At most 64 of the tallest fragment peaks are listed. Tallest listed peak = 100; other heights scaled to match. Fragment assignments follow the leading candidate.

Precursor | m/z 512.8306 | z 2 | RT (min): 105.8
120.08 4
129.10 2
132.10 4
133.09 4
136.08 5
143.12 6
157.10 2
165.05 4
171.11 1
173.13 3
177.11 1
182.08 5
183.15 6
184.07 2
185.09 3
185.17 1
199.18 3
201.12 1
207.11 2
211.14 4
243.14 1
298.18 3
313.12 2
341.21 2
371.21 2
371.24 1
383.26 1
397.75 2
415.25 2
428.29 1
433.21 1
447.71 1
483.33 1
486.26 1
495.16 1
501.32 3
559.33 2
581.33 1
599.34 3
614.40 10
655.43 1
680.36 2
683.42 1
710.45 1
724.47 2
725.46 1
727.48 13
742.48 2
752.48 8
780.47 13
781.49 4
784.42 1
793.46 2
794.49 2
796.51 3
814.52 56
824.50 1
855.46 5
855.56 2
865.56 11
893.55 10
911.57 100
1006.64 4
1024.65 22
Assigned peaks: {"y1 +L": 132.10, "y4 +RNV": 501.32, "y5 +L": 614.40, "y6 +L": 727.48, "y7 +S": 814.52, "y8 +P": 911.57, "b2 +LP": 211.14, "b3 +S": 298.18, "b7": 794.49, "b7++": 397.75, "b8 +V": 893.55, "y6-NH3": 710.45, "y7-H2O": 796.51, "a2": 183.15, "a8": 865.56, "parent": 1024.65, "int(PS-CO)": 157.10, "int(SL-CO)": 173.13, "int(PS)": 185.09, "int(SL)": 201.12}
Peptide: LPSLLRNVL - 0.99
Formula: C47H85N13O12 | Monoisotopic mass: 1023.6441 Da | Precursor mass error: +2.5 ppm | Bonds covered: 7 of 8 | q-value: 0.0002 | Source protein: C5a anaphylatoxin chemotactic receptor 1 (C5AR1, P21730) | Organism: Homo sapiens

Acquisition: The analysed material came from Homo sapiens. Conditions of this sample: material: primary tumor tissue (colon); clinical group: colorectal adenocarcinoma; extract: HLA class I peptides (W6/32 immunoprecipitation). Digestion enzyme: none used. The instrument in this experiment was Orbitrap Ascend.